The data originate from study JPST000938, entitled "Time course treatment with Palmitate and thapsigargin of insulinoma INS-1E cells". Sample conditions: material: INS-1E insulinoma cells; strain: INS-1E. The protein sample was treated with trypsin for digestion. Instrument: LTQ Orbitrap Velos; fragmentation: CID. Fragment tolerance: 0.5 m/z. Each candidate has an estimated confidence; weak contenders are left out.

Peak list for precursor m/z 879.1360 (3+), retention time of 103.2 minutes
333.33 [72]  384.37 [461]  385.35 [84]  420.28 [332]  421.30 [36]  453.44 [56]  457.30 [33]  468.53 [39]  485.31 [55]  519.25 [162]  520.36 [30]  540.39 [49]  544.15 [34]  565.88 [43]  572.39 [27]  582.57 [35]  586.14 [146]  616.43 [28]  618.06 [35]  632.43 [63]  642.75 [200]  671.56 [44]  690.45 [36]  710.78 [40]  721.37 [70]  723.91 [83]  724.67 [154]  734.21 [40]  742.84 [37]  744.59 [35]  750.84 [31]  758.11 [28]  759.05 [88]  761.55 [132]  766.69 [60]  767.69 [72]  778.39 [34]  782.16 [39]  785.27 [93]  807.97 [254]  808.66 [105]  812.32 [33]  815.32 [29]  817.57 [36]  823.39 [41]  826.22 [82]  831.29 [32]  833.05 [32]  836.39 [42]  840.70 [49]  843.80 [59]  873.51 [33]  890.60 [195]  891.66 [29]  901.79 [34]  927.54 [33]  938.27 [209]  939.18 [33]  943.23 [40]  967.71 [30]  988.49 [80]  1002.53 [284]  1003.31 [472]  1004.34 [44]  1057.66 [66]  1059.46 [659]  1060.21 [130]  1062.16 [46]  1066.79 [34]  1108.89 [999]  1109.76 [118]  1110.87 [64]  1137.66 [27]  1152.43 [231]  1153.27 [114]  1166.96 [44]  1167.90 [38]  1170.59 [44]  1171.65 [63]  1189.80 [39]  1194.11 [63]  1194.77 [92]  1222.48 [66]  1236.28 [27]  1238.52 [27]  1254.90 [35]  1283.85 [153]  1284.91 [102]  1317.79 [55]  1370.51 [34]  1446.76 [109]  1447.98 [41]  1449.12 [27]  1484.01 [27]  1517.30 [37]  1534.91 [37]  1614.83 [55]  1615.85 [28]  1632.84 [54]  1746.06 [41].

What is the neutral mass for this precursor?
Neutral mass = 3 × (m/z − 1.00728) = 2634.386 Da.

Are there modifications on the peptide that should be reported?
Yes, namely an iTRAQ 8-plex tag on the N-terminus.

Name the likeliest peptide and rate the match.
[+304.2054]-YGFQEQLLYSVLEELVSTGR
How sure: 99%

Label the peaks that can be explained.
y(3) at 333.33, y(4) at 420.28, y(4) iso1 at 421.30, b(1) at 468.53, y(5) at 519.25, y(5) iso1 at 520.36, b(7)^2+ or y(11)-18^2+ at 586.14, y(6) at 632.43, b(8)^2+ at 642.75, b(9)^2+ at 723.91, y(13)-18^2+ at 724.67, y(7) at 761.55, b(11)-18^2+ at 807.97, y(8) at 890.60, y(8) iso1 at 891.66, b(13)^2+ at 938.27, b(14)^2+ at 1002.53, b(6) at 1057.66, b(15)^2+ at 1059.46, b(16)^2+ at 1108.89, b(17)^2+ at 1152.43, b(7) at 1170.59, y(11) at 1189.80, b(8) at 1283.85, b(8) iso1 at 1284.91, b(9) at 1446.76, b(11) at 1632.84, b(12) at 1746.06